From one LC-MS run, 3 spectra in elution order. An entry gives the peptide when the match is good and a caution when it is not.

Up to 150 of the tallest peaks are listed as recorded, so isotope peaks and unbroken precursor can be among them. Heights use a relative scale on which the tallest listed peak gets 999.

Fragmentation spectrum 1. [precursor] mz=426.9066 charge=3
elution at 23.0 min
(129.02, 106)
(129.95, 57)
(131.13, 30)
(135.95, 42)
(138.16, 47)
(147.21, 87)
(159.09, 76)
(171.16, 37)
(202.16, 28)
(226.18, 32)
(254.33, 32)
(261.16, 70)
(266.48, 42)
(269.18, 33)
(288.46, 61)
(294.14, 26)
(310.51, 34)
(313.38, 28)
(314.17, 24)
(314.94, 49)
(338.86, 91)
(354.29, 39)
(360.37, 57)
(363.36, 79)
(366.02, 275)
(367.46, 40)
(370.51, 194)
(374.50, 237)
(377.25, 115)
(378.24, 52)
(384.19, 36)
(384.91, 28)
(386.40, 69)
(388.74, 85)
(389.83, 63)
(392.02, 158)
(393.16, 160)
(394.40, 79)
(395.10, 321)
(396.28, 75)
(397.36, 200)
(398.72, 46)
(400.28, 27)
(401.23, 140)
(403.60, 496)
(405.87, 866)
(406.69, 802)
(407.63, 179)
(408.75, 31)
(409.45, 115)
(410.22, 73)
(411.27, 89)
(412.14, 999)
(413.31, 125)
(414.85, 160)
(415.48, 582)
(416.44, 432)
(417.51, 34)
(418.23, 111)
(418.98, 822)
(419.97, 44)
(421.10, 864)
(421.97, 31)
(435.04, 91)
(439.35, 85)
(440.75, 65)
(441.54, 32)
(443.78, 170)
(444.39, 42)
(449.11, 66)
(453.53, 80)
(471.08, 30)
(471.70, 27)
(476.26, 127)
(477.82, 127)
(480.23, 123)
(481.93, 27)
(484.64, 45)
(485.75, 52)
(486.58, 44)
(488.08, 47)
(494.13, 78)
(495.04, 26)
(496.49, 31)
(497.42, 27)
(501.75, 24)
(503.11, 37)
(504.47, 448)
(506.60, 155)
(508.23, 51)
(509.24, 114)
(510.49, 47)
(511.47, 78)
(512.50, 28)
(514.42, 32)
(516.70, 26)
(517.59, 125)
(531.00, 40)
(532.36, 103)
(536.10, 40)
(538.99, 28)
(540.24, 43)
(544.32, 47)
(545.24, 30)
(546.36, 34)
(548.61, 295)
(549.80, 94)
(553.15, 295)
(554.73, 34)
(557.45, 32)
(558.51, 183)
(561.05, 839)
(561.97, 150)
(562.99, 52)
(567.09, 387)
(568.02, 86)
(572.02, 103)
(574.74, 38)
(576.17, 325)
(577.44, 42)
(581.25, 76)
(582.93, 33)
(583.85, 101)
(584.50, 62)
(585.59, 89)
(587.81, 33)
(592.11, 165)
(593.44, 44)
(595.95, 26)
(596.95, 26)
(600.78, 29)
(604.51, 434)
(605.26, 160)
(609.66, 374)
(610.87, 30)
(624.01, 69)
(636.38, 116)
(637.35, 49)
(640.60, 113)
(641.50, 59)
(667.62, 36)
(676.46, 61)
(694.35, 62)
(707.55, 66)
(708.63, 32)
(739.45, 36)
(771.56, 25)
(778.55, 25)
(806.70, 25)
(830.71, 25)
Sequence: ASIK[Carbamidomethyl]KGEDFVK (confidence 45%); else ASIKK[Carbamidomethyl]GEDFVK (confidence 25%)
The fragments leave the site open.
Marked peaks (top candidate): 412.14 is y7++, 421.10 is p-H2O+++, 561.05 is y9++, 403.60 is y10+++, 504.47 is y8++, 604.51 is y10++, 567.09 is b10++, 374.50 is y9+++, 443.78 is b8++, 393.16 is y3, 517.59 is b9++, 129.02 is y1-H2O, 147.21 is y1, 439.35 is b4-H2O, 159.09 is b2, 694.35 is y6

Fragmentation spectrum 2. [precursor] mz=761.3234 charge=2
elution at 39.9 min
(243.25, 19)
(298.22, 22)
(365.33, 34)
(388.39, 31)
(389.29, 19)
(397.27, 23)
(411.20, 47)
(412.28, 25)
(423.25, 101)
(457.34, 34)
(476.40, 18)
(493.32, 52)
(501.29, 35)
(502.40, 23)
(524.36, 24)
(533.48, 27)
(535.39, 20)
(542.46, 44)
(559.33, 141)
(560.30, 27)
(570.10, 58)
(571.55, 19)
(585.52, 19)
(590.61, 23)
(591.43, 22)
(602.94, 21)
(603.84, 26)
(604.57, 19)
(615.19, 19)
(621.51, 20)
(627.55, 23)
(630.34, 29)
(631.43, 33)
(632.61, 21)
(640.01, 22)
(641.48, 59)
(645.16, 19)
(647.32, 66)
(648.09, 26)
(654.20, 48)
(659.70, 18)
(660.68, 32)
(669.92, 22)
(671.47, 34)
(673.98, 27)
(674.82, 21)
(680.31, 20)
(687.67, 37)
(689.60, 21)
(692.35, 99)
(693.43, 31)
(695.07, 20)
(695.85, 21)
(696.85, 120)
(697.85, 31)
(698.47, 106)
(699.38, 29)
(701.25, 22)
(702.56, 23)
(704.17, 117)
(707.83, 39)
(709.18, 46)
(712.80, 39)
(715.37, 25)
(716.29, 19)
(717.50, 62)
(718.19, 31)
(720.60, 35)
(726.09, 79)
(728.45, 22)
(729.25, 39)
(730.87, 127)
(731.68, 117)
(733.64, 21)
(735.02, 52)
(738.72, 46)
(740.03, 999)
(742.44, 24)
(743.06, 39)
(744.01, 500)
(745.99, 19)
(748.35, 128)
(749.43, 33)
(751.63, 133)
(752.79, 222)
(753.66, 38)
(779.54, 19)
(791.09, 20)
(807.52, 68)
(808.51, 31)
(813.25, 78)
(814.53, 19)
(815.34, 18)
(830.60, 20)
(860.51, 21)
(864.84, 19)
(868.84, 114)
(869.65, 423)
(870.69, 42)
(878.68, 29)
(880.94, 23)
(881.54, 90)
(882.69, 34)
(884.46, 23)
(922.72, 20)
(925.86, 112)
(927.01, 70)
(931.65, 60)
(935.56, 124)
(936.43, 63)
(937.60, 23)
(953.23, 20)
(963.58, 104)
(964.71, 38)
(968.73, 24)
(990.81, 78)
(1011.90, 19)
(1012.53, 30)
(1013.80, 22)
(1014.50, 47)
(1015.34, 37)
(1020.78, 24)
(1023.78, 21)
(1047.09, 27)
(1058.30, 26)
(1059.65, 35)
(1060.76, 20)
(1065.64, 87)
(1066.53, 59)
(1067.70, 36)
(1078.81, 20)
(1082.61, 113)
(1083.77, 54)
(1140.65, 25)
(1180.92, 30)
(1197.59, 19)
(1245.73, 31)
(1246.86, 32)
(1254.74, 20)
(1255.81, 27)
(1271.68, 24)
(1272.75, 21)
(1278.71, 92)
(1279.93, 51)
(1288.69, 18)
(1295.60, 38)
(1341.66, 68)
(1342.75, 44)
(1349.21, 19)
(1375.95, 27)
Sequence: [Carbamyl]-HSGDFGADAQGAMSK (confidence 40%)
Marked peaks: 559.33 is a5, 935.56 is y10, 1082.61 is y11, 423.25 is b4-NH3, 692.35 is y7, 1065.64 is y11-NH3, 1341.66 is y14, 807.52 is y8, 936.43 is y10 isotope, 1066.53 is y11-NH3 isotope, 1083.77 is y11 isotope, 493.32 is y5, 1342.75 is y14 isotope, 365.33 is y3, 693.43 is y7 isotope, 808.51 is y8 isotope, 1012.53 is b10-NH3, 715.37 is b7, 860.51 is y9-H2O

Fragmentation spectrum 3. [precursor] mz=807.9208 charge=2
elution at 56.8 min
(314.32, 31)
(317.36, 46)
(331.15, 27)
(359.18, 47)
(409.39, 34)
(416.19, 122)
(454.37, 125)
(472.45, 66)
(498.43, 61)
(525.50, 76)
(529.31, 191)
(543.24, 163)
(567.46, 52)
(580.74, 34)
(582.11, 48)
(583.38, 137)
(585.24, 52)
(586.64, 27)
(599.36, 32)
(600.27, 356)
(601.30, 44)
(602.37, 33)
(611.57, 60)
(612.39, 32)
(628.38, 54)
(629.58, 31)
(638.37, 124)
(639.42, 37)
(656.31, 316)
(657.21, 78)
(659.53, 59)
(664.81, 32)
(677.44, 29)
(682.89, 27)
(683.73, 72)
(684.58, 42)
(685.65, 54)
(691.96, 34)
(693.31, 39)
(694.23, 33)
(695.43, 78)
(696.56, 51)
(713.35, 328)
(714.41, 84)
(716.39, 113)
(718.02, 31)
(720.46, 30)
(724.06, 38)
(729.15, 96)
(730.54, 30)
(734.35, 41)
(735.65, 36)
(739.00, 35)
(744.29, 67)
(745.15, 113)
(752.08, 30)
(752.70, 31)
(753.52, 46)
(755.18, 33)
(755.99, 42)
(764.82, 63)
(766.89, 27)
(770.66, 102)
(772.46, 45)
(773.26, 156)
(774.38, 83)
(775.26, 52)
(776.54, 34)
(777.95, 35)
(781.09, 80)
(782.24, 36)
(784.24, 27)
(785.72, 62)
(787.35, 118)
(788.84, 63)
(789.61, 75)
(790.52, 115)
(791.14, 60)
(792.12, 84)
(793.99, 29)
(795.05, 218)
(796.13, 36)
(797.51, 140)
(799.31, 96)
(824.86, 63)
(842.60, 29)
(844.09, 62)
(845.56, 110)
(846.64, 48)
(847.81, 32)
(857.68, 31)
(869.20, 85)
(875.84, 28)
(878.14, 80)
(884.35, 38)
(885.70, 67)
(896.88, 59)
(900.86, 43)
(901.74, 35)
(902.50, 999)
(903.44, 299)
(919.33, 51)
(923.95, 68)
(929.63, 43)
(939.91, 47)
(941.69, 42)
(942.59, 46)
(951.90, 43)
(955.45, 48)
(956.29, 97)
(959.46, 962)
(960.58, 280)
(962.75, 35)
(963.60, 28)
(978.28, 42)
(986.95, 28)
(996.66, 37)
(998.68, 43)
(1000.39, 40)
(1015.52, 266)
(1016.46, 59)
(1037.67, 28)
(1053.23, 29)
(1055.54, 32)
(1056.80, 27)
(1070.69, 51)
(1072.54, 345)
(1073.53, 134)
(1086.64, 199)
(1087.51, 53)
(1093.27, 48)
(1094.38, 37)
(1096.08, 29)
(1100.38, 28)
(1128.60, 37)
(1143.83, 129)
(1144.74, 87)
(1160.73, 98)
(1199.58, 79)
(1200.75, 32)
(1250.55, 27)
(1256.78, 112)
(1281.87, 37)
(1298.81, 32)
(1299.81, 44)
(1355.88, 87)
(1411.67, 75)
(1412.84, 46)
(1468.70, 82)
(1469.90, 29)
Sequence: no reliable match

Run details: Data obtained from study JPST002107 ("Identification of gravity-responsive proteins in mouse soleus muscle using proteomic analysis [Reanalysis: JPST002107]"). The sample under study is from Mus musculus. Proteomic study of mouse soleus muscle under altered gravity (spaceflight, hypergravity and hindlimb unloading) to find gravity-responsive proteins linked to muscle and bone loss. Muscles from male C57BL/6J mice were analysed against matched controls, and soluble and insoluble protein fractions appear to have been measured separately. Experimental condition: strain: C57BL/6J; material: soleus muscle; treatment: hypergravity. Proteins were digested with trypsin. Acquired on LTQ Orbitrap Elite. Low-resolution MS/MS; allow 0.5 m/z on fragment masses.